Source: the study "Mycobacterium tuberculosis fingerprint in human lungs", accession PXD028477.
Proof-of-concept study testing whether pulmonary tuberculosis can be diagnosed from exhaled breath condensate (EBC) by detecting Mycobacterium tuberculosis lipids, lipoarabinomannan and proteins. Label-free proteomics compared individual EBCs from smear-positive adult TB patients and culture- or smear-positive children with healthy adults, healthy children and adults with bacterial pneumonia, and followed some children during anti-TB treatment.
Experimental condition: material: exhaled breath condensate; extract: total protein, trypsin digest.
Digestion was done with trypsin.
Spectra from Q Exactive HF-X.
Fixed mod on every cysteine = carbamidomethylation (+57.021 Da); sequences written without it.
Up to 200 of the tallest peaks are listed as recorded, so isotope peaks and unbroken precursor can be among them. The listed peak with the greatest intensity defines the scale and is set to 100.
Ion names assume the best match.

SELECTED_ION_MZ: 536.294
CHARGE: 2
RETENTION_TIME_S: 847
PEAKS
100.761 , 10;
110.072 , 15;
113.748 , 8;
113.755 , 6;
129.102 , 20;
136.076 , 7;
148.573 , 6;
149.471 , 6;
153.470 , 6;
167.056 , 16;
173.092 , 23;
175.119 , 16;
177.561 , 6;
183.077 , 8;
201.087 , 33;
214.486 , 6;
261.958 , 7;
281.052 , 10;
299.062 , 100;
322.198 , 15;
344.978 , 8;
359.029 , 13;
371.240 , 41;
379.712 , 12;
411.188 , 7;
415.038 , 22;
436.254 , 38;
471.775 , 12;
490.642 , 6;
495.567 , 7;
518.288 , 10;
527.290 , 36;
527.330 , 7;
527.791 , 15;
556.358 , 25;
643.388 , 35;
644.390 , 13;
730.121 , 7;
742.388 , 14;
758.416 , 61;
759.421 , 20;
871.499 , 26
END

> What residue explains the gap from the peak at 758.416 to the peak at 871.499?
Delta = 113.083; match: leucine or isoleucine (L/I) (residue mass 113.084).

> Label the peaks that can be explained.
175.119 y1 +R; 371.240 y3 +PV; 556.358 y5 +GK; 643.388 y6 +S; 322.198 y6²⁺; 758.416 y7 +D; 379.712 y7²⁺; 871.499 y8 +L; 436.254 y8²⁺; 471.775 y9²⁺ +A; 201.087 b2 +EA; 183.077 b2-H2O; 411.188 b4-H2O; 173.092 a2; 527.290 parent-H2O²⁺; 527.791 parent-H2O²⁺ isotope; 644.390 y6 isotope; 759.421 y7 isotope

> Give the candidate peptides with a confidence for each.
#1 EALDSGKPVR (very high, 99%)